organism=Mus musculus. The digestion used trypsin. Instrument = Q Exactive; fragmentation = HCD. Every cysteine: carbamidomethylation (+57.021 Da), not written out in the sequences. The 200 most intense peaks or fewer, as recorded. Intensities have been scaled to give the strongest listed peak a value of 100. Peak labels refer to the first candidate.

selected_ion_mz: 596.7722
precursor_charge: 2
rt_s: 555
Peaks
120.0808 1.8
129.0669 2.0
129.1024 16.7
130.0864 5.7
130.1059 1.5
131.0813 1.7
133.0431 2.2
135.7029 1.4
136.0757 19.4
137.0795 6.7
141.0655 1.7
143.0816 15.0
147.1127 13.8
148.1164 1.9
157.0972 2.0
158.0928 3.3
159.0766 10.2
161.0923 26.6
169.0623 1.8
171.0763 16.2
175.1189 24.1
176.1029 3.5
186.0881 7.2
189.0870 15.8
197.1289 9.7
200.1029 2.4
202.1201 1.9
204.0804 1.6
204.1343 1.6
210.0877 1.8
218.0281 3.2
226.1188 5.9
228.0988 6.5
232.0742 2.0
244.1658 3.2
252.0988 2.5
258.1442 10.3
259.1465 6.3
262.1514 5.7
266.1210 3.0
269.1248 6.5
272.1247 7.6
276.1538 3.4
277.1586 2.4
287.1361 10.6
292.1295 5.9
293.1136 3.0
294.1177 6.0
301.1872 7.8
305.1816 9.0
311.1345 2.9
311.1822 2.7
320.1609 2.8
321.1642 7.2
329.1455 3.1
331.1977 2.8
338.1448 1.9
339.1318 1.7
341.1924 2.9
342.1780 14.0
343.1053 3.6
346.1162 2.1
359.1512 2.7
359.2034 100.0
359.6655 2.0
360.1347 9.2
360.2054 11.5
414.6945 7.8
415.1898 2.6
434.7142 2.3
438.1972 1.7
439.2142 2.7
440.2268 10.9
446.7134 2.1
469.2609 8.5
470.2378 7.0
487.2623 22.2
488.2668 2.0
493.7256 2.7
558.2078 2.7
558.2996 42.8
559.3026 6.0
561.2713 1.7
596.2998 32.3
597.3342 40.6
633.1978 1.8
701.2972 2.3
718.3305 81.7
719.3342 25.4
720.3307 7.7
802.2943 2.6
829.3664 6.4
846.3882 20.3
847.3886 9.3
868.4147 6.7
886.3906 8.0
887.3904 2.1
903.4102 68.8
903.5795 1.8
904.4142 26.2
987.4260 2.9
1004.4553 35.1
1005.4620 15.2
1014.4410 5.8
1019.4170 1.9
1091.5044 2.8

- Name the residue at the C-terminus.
  It is arginine (R).

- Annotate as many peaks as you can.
  131.0813 internal TG-CO, 133.0431 C(cam) immonium, 141.0655 internal TG-H2O, 158.0928 y1-NH3, 159.0766 internal TG, 161.0923 a2, 171.0763 b2-H2O, 175.1189 y1, 186.0881 internal GQ, 189.0870 b2, 200.1029 internal AQ, 204.0804 internal CA-CO, 226.1188 internal QP, 232.0742 internal CA, 262.1514 y2, 269.1248 internal TGQ-H2O, 272.1247 b3-H2O, 287.1361 internal TGQ, 329.1455 b4-H2O, 341.1924 y3-H2O, 342.1780 y3-NH3, 346.1162 internal GQC, 359.2034 y3, 359.6655 y6^2+, 360.1347 internal QCA, 360.2054 y3 isotope, 414.6945 y7-H2O^2+, 470.2378 y4-NH3, 487.2623 y4, 488.2668 y4 isotope, 493.7256 y9-H2O^2+, 558.2996 y5, 559.3026 y5 isotope, 701.2972 y6-NH3, 718.3305 y6, 719.3342 y6 isotope, 829.3664 y7-NH3, 846.3882 y7, 847.3886 y7 isotope, 886.3906 y8-NH3, 887.3904 y8-NH3 isotope, 903.4102 y8, 904.4142 y8 isotope, 987.4260 y9-NH3, 1004.4553 y9, 1005.4620 y9 isotope

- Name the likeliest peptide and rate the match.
  TSTGQCAQPSR
Assignment confidence: 0.99

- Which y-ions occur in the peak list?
  y1, y2, y3, y4, y5, y6, y7, y8 and y9.

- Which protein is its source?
  Urokinase-type plasminogen activator (Plau, P06869), residues 285 to 295.

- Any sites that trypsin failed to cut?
  None.

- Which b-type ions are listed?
  b2.